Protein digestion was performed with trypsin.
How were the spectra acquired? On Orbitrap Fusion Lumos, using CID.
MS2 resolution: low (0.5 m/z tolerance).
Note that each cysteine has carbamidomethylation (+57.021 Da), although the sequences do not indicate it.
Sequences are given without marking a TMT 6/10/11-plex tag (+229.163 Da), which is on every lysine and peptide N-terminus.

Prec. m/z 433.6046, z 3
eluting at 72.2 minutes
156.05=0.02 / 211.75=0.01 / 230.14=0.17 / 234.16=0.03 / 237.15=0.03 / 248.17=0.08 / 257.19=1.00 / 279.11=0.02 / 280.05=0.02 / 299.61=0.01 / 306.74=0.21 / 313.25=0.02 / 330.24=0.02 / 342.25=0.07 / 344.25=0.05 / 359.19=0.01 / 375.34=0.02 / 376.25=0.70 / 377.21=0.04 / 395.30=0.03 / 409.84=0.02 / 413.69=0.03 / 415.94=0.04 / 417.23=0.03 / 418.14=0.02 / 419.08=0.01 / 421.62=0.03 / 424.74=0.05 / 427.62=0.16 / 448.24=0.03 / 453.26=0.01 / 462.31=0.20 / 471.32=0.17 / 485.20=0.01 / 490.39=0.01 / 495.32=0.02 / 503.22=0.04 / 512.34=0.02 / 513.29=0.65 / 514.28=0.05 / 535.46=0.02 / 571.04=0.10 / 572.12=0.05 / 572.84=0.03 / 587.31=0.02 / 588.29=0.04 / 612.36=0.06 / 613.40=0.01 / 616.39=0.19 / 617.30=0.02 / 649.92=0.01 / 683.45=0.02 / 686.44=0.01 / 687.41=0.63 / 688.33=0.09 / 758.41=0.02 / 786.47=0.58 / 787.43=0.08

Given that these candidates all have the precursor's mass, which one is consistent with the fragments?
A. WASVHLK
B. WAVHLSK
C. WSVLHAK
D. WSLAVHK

Option: D; peptide: WSLAVHK.

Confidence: 99%
Fragment ions:
257.19  y2 2+
376.25  y1
513.29  y2
687.41  b4
786.47  b5
306.74  y3 2+
462.31  b6 2+
616.39  b3
427.62  p-H2O 3+
688.33  b4 iso1
787.43  b5 iso1
342.25  y4 2+
612.36  y3
514.28  y2 iso1
344.25  b4 2+
377.21  y1 iso1
503.22  b2
588.29  a3
617.30  b3 iso1
683.45  y4
613.40  y3 iso1